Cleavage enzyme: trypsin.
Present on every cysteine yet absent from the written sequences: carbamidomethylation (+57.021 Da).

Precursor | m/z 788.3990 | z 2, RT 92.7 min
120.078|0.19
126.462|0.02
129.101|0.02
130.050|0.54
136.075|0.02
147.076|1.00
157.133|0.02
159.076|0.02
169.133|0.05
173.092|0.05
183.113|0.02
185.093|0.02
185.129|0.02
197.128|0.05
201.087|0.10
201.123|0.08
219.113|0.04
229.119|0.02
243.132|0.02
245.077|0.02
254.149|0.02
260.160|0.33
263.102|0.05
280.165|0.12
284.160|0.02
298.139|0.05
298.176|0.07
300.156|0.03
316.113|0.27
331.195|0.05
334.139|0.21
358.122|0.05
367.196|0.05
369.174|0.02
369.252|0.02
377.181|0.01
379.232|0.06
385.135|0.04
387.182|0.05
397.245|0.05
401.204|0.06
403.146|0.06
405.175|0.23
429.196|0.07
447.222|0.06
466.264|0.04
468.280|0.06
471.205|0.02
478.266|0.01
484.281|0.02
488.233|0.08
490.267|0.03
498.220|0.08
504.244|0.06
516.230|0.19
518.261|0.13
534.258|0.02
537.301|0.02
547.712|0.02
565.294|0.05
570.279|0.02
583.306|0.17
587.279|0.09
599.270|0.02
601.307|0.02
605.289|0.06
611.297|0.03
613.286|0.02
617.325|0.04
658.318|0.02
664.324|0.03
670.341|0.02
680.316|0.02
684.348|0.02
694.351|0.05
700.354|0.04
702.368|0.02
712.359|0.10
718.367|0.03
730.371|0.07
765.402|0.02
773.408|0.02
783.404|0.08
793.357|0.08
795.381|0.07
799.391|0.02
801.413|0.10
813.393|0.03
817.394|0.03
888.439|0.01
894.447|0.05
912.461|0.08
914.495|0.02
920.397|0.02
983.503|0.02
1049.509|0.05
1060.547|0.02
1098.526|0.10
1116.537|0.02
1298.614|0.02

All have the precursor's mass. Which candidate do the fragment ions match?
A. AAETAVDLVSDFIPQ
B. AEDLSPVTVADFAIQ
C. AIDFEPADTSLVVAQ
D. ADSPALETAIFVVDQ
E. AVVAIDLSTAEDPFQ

Option B. Matching the b and y ions to the spectrum gives 1 for A, 16 for B, 4 for C, 2 for D and 1 for E.

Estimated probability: 0.99
Assignments: imm. F at 120.078, y1-NH3 at 130.050, y1 at 147.076, int AI-CO at 157.133, int PV-CO at 169.133, a2 at 173.092, int LS-H2O at 183.113, int SP at 185.093, int AI at 185.129, int PV at 197.128, b2 at 201.087, int LS at 201.123, int FA at 219.113, int DL at 229.119, y2-NH3 at 243.132, int ED at 245.077, y2 at 260.160, int DF at 263.102, int LSP-H2O at 280.165, int SPV at 284.160, int LSP at 298.176, b3 at 316.113, y3 at 331.195, int ADF at 334.139, int LSPV at 397.245, a4 at 401.204, int ADFA at 405.175, b4 at 429.196, int DFAI at 447.222, int PVTVA at 468.280, y4 at 478.266, a5 at 488.233, b5-H2O at 498.220, b5 at 516.230, int PVTVAD at 583.306, b6 at 613.286, y6 at 664.324, b7-H2O at 694.351, b7 at 712.359, b8-H2O at 795.381, b8 at 813.393, b9-H2O at 894.447, b9 at 912.461, b10 at 983.503, y10 at 1060.547, b11 at 1098.526, b13-H2O at 1298.614